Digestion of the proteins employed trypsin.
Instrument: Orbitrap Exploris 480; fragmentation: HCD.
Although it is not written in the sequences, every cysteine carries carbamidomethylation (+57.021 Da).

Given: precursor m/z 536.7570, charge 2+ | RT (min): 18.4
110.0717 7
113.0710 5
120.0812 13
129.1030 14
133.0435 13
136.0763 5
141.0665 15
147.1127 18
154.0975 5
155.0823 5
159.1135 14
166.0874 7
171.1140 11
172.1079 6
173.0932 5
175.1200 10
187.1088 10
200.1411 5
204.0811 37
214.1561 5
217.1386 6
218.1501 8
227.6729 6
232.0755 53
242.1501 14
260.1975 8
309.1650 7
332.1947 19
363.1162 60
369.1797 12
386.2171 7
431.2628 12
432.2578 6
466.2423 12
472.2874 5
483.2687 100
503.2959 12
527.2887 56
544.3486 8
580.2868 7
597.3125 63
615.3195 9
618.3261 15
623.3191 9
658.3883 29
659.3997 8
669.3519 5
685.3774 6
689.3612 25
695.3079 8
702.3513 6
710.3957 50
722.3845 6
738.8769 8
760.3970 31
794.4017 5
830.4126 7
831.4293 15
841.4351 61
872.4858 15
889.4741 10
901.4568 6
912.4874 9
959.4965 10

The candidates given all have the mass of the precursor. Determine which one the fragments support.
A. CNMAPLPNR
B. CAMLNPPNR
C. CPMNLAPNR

CAMLNPPNR, choice B. Matched fragment ions of the b and y series: 3 for A, 8 for B and 3 for C.

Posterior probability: 99%
Fragment annotation:
- y4, 483.27
- y5, 597.31
- y7, 841.44
- b3, 363.12
- b2, 232.08
- y6, 710.40
- a2, 204.08
- a1, 133.04
- y4-NH3, 466.24
- y1, 175.12
- y3, 386.22
- y5-NH3, 580.29
Likely interfering peptide: QADVNLVNAK (2+), giving y1 147.11, y2 218.15, y3 332.19, y4 431.26, y5 544.35, y6 658.39, y8 872.49